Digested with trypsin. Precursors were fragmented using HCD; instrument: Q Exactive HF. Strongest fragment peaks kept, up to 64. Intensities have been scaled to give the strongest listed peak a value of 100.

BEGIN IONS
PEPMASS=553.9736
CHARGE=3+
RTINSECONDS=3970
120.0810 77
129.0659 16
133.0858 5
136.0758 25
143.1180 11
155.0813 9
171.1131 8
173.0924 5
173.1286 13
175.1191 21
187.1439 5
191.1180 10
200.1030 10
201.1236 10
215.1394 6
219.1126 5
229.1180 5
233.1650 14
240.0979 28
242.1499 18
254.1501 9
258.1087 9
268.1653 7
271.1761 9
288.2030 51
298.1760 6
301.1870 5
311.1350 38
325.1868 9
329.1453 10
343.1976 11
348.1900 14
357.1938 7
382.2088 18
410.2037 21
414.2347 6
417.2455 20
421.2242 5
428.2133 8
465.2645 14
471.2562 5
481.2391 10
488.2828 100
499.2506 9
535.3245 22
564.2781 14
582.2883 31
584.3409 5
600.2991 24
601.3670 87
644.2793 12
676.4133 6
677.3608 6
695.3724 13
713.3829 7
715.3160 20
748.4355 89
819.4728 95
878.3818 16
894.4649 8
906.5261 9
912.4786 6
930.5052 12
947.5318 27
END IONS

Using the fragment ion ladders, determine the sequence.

Charge 3+ and m/z 553.9736 put the neutral mass of the precursor at 1658.899 Da.

The y-ion series, read from the C-terminus, with a start of 19.018 (water plus a proton):
y1 175.1191: +156.1013 = R
y2 288.2030: +113.0839 = L/I
y3 417.2455: +129.0425 = E
y4 488.2828: +71.0373 = A
y5 601.3670: +113.0842 = L/I
y6 748.4355: +147.0685 = F
y7 819.4728: +71.0373 = A
y8 947.5318: +128.0590 = Q
Spacing between the final y ion and MH+: 712.37 = a gap, left open

With a proton (1.007) as the starting point, the b ladder from the N-terminus reads:
b2 258.1087: +257.1014 = possibly A + W, or C(+57.02) + P, or E + Q
b3 329.1453: +71.0366 = A
b4 428.2133: +99.0680 = V
b5 499.2506: +71.0373 = A
b6 600.2991: +101.0485 = T
b7 713.3829: +113.0838 = L/I
b9 912.4786: +199.0957 = possibly A + Q

Result: [257.1014]AVATLQAFLAELR, incomplete where a mass is shown. Read L as L or I.

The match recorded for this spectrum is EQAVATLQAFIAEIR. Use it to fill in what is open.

257.1014 Da is EQ, whose residues add up to 257.101.
Peptide mass: 1658.899 Da (calculated).

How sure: confident, 99%
Fragment ions: 120.08 -> F immonium, 143.12 -> int. AV-CO, 155.08 -> int. AT-H2O, 171.11 -> int. AV, 173.09 -> int. AT, 175.12 -> y1, 187.14 -> int. TL-CO, 191.12 -> int. AF-CO, 200.10 -> int. QA, 215.14 -> int. TL, 219.11 -> int. AF, 240.10 -> b2-H2O, 242.15 -> int. LQ, 258.11 -> b2, 271.18 -> y2-NH3, 288.20 -> y2, 301.19 -> y5 2+, 311.14 -> b3-H2O, 325.19 -> int. TLQ-H2O, 329.15 -> b3, 343.20 -> int. TLQ, 410.20 -> b4-H2O, 414.23 -> int. ATLQ, 417.25 -> y3, 428.21 -> b4, 465.26 -> y8-H2O 2+, 471.26 -> y4-NH3, 481.24 -> b5-H2O, 488.28 -> y4, 499.25 -> b5, 582.29 -> b6-H2O, 584.34 -> y5-NH3, 600.30 -> b6, 601.37 -> y5, 695.37 -> b7-H2O, 713.38 -> b7, 748.44 -> y6, 819.47 -> y7, 894.46 -> b9-H2O, 912.48 -> b9, 930.51 -> y8-NH3, 947.53 -> y8